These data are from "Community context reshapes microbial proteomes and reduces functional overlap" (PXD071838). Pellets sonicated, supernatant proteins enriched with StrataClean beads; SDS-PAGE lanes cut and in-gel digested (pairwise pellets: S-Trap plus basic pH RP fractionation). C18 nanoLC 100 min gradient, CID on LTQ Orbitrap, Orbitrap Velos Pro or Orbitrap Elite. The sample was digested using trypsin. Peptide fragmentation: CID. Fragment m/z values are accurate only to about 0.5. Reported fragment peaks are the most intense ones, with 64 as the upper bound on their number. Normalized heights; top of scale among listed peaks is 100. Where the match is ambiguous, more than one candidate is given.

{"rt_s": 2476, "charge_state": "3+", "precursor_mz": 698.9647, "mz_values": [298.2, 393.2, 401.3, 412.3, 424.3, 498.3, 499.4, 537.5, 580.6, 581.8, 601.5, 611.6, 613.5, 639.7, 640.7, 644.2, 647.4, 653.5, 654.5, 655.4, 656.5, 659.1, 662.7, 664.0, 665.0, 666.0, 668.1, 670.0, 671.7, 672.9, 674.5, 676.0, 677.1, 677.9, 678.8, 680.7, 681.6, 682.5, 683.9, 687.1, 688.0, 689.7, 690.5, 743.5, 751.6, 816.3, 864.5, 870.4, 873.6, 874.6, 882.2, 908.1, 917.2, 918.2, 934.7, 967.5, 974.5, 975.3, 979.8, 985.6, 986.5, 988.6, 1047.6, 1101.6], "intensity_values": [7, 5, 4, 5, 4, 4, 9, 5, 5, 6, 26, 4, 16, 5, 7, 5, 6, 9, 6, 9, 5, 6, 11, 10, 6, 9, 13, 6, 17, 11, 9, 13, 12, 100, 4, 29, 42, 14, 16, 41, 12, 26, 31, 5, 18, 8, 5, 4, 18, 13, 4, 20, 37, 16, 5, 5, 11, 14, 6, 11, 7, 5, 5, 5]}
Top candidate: M[+15.9949]DSDEEFSYDTQLQDKK
Confidence: near certain, 99%
Mods: oxidation on M1
Chemical formula: C87H131N21O37S
Monoisotopic mass: 2093.8735 Da
Precursor mass error: -0.6 ppm
Share of listed intensity explained: 35%
Cleavages seen: 7 of 16
From protein: Glycosyl transferase family 2 (SAMN02745229_03792, A0A1M6EU48)
Position in protein: 86-102
Protein's organism: Butyrivibrio fibrisolvens
Observed mass: 2093.872 Da
Annotation:
| m/z | ion |
|---|---|
| 687.1 | y11^2 |
| 751.6 | y12^2 |
| 816.3 | y13^2 |
| 873.6 | y14^2 |
| 917.2 | y15^2 |
| 974.5 | y16^2 |
| 870.4 | b7 |
| 677.9 | y11-H2O^2 |
| 908.1 | y15-H2O^2 |
| 613.5 | y10^2 or y5-H2O |
| 975.3 | b16^2 or y8 |